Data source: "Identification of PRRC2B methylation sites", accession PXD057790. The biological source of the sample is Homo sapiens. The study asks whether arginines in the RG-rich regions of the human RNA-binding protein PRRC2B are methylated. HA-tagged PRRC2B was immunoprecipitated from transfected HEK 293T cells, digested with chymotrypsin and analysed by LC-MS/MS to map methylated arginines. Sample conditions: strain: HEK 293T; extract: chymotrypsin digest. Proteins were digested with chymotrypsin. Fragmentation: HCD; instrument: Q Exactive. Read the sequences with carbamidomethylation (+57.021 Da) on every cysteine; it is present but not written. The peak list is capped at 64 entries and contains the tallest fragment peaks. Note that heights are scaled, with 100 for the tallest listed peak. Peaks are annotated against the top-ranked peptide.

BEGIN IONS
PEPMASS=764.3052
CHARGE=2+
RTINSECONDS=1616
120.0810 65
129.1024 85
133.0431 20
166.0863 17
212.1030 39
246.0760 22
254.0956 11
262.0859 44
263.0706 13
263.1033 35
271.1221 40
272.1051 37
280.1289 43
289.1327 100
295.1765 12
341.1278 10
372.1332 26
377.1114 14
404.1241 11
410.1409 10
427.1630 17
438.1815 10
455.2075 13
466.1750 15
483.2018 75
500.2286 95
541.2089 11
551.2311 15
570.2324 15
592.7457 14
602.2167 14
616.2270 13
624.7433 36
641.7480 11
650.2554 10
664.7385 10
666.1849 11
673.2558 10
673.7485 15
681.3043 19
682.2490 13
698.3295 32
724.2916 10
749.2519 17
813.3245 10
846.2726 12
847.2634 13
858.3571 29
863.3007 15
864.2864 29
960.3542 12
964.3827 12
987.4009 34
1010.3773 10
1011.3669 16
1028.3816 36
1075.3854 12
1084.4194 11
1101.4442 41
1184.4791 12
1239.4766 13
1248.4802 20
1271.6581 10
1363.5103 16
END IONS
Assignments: 166.0863: y1 +F, 280.1289: y2 +N, 427.1630: y3 +M[Oxidation], 541.2089: y4 +N, 1028.3816: y8, 1239.4766: y10 +PN, 289.1327: b2 +KC, 500.2286: b4 +PN, 698.3295: b6 +PT, 858.3571: b7 +C, 987.4009: b8 +E, 1101.4442: b9 +N, 551.2311: b9++, 1248.4802: b10 +M[Oxidation], 624.7433: b10++, 263.1033: y2-NH3, 410.1409: y3-NH3, 964.3827: y8-CH4SO, 1010.3773: y8-H2O, 271.1221: b2-H2O, 272.1051: b2-NH3, 483.2018: b4-NH3, 681.3043: b6-NH3, 1084.4194: b9-NH3, 1184.4791: b10-CH4SO, 616.2270: b10-NH3++, 673.2558: b11-NH3++, 212.1030: int(PN), 262.0859: int(TC), 372.1332: int(CPN), 404.1241: int(CEN), 570.2324: int(PNPTC), 120.0810: imm(F), 133.0431: imm(C(cam))
Peptide call: KCPNPTCENM[Oxidation]NF
Conf.: 99%
Modifications: oxidation on M10
Elemental formula: C61H94N18O22S3
Mass error: +0.4 ppm
Intensity explained: 69%
Backbone bonds with an ion: 8 of 11
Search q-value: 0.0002
Precursor neutral mass: 1526.596 Da
Residues whose order the peaks leave open: K1-C2, P3-N4, P5-T6